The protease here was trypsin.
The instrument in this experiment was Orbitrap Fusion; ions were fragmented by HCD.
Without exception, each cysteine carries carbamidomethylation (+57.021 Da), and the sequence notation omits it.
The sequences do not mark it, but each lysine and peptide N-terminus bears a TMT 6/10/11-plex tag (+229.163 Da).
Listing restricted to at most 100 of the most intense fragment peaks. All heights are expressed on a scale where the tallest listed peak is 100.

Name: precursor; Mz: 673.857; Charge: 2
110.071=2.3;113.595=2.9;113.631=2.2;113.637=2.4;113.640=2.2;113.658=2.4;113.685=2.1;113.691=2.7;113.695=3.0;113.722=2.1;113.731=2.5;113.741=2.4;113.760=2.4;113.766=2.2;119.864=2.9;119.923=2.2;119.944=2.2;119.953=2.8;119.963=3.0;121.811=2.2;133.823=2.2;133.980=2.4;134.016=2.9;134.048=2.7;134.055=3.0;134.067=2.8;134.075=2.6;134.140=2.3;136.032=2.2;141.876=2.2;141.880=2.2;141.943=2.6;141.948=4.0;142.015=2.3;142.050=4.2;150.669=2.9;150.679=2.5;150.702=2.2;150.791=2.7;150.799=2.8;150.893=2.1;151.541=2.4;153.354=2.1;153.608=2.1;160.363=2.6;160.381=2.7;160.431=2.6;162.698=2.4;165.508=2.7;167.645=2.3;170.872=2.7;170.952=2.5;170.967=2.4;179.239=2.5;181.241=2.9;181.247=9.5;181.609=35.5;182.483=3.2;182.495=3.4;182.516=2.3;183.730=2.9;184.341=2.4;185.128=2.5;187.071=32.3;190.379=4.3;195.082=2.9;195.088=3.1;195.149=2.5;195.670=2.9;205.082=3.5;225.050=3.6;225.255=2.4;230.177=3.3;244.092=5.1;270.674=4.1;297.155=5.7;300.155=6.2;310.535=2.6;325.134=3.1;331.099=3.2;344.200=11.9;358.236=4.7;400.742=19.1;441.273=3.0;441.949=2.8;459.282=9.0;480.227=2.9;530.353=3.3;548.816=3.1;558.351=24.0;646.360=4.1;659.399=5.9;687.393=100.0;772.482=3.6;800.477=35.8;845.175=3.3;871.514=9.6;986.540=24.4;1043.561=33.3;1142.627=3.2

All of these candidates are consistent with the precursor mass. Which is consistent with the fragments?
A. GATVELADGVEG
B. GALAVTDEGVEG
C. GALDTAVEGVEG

Select A (GATVELADGVEG).

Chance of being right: 99%
Marked peaks: 205.082 y2 | 358.236 b2 | 459.282 b3 | 558.351 b4 | 687.393 b5 | 800.477 b6 | 871.514 b7 | 986.540 b8 | 1043.561 b9 | 1142.627 b10 | 187.071 y2-18 | 441.273 b3-18 | 530.353 a4 | 659.399 a5 | 772.482 a6 | 185.128 int. LA | 244.092 int. ADG | 300.155 int. LAD